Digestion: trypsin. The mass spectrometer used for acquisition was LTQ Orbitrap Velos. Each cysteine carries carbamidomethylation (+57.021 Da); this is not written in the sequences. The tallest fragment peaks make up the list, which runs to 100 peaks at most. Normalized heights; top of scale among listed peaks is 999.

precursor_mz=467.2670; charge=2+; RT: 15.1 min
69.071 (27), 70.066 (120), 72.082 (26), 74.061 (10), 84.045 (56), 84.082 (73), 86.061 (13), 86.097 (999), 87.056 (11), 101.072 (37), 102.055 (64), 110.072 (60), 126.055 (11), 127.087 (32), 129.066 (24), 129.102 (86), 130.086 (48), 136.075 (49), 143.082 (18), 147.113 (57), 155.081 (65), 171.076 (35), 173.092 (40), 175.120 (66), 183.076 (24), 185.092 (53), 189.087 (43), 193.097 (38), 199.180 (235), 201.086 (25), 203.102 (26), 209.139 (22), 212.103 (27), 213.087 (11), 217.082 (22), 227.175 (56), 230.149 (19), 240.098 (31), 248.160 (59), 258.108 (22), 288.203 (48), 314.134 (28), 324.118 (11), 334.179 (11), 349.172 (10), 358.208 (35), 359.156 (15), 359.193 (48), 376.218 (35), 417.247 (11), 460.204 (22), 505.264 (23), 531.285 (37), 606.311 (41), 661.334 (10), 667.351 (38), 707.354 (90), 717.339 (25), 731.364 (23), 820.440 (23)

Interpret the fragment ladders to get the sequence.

With a charge of 2+, the precursor at m/z 467.2670 amounts to 932.519 Da as a neutral molecule.

y-ion series, C-terminus onward, starting at 19.018 (water plus a proton):
y1 147.113: +128.095 = K
y2 248.160: +101.047 = T
y3 376.218: +128.058 = Q
y4 505.264: +129.046 = E
y5 606.311: +101.047 = T
y6 707.354: +101.043 = T
y7 820.440: +113.086 = L/I
From the final y ion to the full peptide (MH+): 113.09 = L/I

The peptide comes out as ILTTEQTK, calculated mass 932.518 Da. The steps do not tell L from I, so the letters chosen there are not shown by the ladders.

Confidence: 99%
Assignments: y1 (147.113) | y2 (248.160) | y3 (376.218) | y4 (505.264) | y5 (606.311) | y6 (707.354) | y7 (820.440) | b2 (227.175) | y1-H2O (129.102) | y1-NH3 (130.086) | y2-H2O (230.149) | y3-H2O (358.208) | y3-NH3 (359.193) | a2 (199.180) | TT-H2O internal (185.092) | TT internal (203.102) | EQ-H2O internal (240.098) | EQ internal (258.108) | TEQ internal (359.156) | TTEQ internal (460.204) | immonium T (74.061) | immonium E-H2O (84.045) | immonium K-NH3 (84.082) | immonium L/I (86.097) | immonium Q (101.072) | immonium E (102.055)